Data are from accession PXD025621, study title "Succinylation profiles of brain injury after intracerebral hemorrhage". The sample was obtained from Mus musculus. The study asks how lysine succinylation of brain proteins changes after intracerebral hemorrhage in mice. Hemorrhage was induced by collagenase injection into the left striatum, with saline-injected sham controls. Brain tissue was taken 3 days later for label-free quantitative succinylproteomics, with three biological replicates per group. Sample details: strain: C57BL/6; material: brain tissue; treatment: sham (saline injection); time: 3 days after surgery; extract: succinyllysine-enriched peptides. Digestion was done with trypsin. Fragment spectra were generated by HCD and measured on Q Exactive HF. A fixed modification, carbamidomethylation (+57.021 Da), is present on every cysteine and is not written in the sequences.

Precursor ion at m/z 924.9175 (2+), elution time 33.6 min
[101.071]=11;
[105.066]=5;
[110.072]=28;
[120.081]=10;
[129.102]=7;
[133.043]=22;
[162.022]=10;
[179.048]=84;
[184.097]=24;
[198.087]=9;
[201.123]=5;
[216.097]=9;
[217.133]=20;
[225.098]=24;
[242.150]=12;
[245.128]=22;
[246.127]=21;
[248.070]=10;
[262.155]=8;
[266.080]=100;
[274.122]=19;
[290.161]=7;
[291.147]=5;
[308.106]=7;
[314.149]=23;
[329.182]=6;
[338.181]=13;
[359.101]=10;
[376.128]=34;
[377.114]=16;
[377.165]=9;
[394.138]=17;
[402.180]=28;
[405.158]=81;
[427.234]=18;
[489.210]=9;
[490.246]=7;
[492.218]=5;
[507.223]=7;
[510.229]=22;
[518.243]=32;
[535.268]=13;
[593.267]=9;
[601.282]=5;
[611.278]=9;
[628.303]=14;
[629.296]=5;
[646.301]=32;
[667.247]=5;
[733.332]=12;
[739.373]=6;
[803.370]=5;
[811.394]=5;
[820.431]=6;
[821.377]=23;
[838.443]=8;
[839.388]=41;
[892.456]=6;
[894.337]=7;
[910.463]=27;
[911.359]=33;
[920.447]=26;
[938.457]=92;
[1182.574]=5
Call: HSIGDTK[Succinyl]VPFCLQSC
Est. probability: 90%
Mods: succinylation on K7
Elemental formula: C78H121N21O27S2
Calculated monoisotopic mass: 1847.8182 Da
Error: +1.2 ppm
Share of listed intensity explained: 80%
Bond coverage: 11 of 14
Protein match: Glutaminase kidney isoform, mitochondrial (Gls, D3Z7P3)
Protein positions: 278-292
Neutral mass: 1847.820 Da
Peptide ends: one end was not made by the enzyme
Annotated peaks: 101.071 [imm Q]; 110.072 [imm H]; 120.081 [imm F]; 133.043 [imm C(cam)]; 179.048 [y1]; 198.087 [internal QS-H2O]; 201.123 [internal SI]; 216.097 [internal QS]; 217.133 [internal PF-CO]; 225.098 [b2]; 242.150 [internal LQ]; 245.128 [internal PF]; 246.127 [internal CL-CO]; 248.070 [y2-H2O]; 266.080 [y2]; 274.122 [internal CL]; 308.106 [internal FC]; 329.182 [internal LQS]; 338.181 [b3]; 376.128 [y3-H2O]; 377.114 [y3-NH3]; 394.138 [y3]; 402.180 [internal CLQ]; 405.158 [internal PFC]; 489.210 [y4-H2O]; 492.218 [b5-H2O]; 507.223 [y4]; 510.229 [b5]; 518.243 [internal PFCL]; 593.267 [b6-H2O]; 611.278 [b6]; 646.301 [internal PFCLQ]; 667.247 [y5]; 733.332 [internal PFCLQS]; 811.394 [a7]; 821.377 [b7-H2O]; 839.388 [b7]; 910.463 [a8]; 920.447 [b8-H2O]; 938.457 [b8]; 1182.574 [b10]